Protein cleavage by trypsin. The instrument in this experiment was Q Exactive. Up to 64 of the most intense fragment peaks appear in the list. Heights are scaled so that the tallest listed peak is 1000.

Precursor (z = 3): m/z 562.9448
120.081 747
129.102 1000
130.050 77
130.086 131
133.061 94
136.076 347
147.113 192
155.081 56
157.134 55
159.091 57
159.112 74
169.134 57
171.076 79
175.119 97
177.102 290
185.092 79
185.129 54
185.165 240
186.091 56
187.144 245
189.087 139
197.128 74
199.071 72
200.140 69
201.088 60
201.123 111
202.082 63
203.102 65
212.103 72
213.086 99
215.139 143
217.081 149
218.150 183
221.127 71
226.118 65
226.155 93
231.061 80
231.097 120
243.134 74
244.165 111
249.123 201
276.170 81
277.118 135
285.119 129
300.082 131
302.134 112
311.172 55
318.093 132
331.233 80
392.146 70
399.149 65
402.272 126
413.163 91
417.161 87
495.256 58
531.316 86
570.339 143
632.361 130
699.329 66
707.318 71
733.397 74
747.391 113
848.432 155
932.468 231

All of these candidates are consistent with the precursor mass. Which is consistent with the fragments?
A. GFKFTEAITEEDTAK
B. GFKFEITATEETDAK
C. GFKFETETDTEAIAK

C, peptide GFKFETETDTEAIAK.

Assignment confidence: confident
Labelled peaks:
- y1, 147.113
- y2, 218.150
- y3, 331.233
- y4, 402.272
- y5, 531.316
- y6, 632.361
- y7, 747.391
- y8, 848.432
- y1-H2O, 129.102
- y1-NH3, 130.086
- y2-H2O, 200.140
- y2-NH3, 201.123
- a2, 177.102
- int. TEA, 302.134
- int. DTEA, 417.161
- F immonium, 120.081